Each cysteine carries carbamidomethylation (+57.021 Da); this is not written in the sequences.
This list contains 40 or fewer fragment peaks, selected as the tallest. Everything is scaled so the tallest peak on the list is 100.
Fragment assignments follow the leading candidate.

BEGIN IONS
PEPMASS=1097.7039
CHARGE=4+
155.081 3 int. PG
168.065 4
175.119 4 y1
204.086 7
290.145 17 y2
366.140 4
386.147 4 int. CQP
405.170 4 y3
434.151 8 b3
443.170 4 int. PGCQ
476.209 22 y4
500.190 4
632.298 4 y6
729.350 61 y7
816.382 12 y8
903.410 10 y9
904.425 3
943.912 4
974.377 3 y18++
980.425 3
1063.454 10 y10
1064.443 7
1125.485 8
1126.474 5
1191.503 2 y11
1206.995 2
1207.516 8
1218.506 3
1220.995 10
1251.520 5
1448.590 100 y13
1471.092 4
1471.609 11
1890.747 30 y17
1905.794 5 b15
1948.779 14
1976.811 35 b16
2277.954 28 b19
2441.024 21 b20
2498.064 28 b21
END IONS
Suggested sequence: CLCKPNFQGTHCELCAPGFYGPGCQPCQCSSPGVADDR
How sure: 0.90
Also possible: none
Formula: C180H271N55O60S7
Calculated mass: 4386.7890 Da
Share of listed intensity explained: 80%
Backbone bonds with an ion: 17 of 37
Organism: Homo sapiens
Observed mass: 4386.786 Da

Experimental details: Source species: Homo sapiens. FFPE kidney sections on PEN slides, deparaffinized; glomeruli laser-microdissected; proteins extracted by heating at 98°C in Tris/zwittergent, reduced with TCEP, alkylated with iodoacetamide, digested with trypsin/LysC; label-free LC-MS/MS on Q Exactive. Sample conditions: material: kidney glomeruli (laser-microdissected, FFPE biopsy); clinical group: membranous nephropathy. Proteins were cut into peptides with trypsin. MS used: Q Exactive.